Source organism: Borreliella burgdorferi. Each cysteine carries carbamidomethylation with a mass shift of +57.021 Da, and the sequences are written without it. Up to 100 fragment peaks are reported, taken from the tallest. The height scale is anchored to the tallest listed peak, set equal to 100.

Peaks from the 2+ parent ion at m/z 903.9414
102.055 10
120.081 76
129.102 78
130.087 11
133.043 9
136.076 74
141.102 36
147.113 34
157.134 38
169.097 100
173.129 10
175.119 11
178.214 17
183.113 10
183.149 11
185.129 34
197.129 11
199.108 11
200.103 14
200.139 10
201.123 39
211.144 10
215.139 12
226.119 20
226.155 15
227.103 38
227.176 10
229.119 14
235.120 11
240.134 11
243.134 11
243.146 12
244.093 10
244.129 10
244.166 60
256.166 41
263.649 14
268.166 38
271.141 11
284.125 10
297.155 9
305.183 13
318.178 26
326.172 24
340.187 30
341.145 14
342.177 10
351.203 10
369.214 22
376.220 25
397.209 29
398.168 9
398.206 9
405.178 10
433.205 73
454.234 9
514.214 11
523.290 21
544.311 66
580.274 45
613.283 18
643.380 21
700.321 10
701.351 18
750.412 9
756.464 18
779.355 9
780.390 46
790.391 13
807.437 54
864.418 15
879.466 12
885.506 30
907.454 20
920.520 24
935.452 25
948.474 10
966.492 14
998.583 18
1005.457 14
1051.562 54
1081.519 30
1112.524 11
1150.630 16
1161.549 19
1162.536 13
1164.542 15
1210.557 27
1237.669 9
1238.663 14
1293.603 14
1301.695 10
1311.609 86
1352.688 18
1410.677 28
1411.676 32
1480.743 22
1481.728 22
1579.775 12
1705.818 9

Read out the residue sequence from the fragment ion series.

The precursor appears at m/z 903.9414 with charge 2+; its neutral mass is 1805.868 Da.

y series, C-terminal end first, starting from the mass of water plus a proton (19.018):
y1 147.113: +128.095 = K
y3 318.178: +171.065 = a gap, perhaps G + N
y4 433.205: +115.027 = a mass that would fit D
y5 580.274: +147.069 = F
y7 780.390: +200.116 = a gap, perhaps L/I + S, or T + V
y8 879.466: +99.076 = V
y9 966.492: +87.026 = S
y10 1081.519: +115.027 = D
y11 1210.557: +129.038 = E
y12 1311.609: +101.052 = T
y13 1410.677: +99.068 = V
y14 1481.728: +71.051 = A
Intact peptide (MH+) less the final y ion: 325.15 = a stretch that the mass alone does not identify

Starting from a proton (1.007), the b series reads from the N-terminus:
b2 229.119: +228.112 = a gap, perhaps D + L/I, or E + V, or M + P
b3 326.172: +97.053 = P
b4 397.209: +71.037 = A

What the steps support is <228.112>PAVTEDSV<200.116>F<115.027><171.065>K; they leave the rest open.

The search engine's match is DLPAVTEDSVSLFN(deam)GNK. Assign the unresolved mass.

The gap of 228.112 is DL, calculated 228.111.
The gap of 200.116 is SL, calculated 200.116.
The gap of 115.027 is N(deam), calculated 115.027.
The gap of 171.065 is GN, calculated 171.064.
Peptide mass: 1805.868 Da (calculated).

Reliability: 0.98
Peak labels:
  102.06 E immonium
  120.08 F immonium
  129.10 y1-H2O
  130.09 y1-NH3
  147.11 y1
  201.12 a2
  229.12 b2
  243.15 y2-H2O
  244.13 y2-NH3
  268.17 internal PAV
  318.18 y3
  326.17 b3
  369.21 a4
  397.21 b4
  398.21 b4 iso1
  433.21 y4
  580.27 y5
  613.28 internal PAVTED
  780.39 y7
  879.47 y8
  948.47 y9-H2O
  966.49 y9
  1081.52 y10
  1210.56 y11
  1293.60 y12-H2O
  1311.61 y12
  1410.68 y13
  1411.68 y13 iso1
  1481.73 y14